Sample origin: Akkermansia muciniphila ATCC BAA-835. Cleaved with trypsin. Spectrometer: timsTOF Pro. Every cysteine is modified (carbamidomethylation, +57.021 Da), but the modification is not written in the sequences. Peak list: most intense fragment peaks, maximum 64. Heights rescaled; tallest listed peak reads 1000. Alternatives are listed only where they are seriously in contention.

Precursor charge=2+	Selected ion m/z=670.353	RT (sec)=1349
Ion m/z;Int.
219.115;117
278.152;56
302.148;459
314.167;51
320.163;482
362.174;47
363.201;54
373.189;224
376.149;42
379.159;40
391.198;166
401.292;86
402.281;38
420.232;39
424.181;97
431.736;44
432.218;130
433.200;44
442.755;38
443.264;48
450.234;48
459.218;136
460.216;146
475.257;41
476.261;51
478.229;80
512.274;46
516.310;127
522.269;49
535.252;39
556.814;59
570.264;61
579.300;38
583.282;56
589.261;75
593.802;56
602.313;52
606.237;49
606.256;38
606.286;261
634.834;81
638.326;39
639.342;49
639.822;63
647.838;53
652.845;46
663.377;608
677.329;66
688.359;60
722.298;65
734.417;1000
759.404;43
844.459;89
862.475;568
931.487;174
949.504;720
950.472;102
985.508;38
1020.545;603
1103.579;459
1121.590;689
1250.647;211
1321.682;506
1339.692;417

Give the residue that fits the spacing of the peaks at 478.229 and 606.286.
The gap is 128.057, which matches glutamine (Q), residue mass 128.059.

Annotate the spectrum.
y3 401.292
y4 516.310
y5 663.377
y6 734.417
y7 862.475
y7(2+) 431.736
y8 949.504
y8(2+) 475.257
y9 1020.545
y10 1121.590
y11(2+) 634.834
b2 219.115
b3 320.163
b4 391.198
b5 478.229
b6 606.286
b7 677.329
y7-18 844.459
y8-18 931.487
y10-18 1103.579
y11-18 1250.647
b3-18 302.148
b4-18 373.189
b5-18 460.216
b6-17 589.261
a4 363.201
a5 450.234
p 1339.692

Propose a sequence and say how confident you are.
AFTASQAFDLLR
Conf.: almost certain, 99%